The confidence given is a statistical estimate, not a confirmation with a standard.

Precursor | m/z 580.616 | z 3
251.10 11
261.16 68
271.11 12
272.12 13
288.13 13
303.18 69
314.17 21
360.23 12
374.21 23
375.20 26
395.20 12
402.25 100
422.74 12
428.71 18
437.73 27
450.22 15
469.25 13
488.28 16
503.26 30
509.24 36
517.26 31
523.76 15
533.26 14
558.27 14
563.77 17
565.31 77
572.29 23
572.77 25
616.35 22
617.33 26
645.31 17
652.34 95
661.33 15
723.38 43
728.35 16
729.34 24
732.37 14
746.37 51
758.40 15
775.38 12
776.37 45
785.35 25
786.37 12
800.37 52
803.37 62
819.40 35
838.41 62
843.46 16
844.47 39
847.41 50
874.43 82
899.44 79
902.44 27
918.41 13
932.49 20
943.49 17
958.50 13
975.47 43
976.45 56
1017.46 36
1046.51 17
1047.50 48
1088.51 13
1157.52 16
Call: VSAHYSTGVDASYVAGR (0.99)
Modifications: none
Share of listed intensity explained: 35%
Bond coverage: 9 of 16
Neutral mass: 1738.826 Da
Ion assignments: 272.12 is internal GVD, 303.18 is y3, 395.20 is b4, 402.25 is y4, 509.24 is b10 2+, 558.27 is b5, 565.31 is y5, 652.34 is y6, 723.38 is y7, 785.35 is b8-H2O, 803.37 is b8, 838.41 is y8, 902.44 is b9, 1017.46 is b10, 1088.51 is b11, 1157.52 is b12-H2O
Likely co-fragmented peptide: WTQEELAER [z=2] - 288.13 is b2, 375.20 is y3, 488.28 is y4, 617.33 is y5, 746.37 is y6, 874.43 is y7, 975.47 is y8

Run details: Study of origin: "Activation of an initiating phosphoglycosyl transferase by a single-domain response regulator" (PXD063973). The material is from Myxococcus xanthus DK 1622. The sample: strain: DK1622 background; material: cells. The proteins underwent trypsin digestion. The fragmentation method was HCD, and the measurements were made on Orbitrap Exploris 480.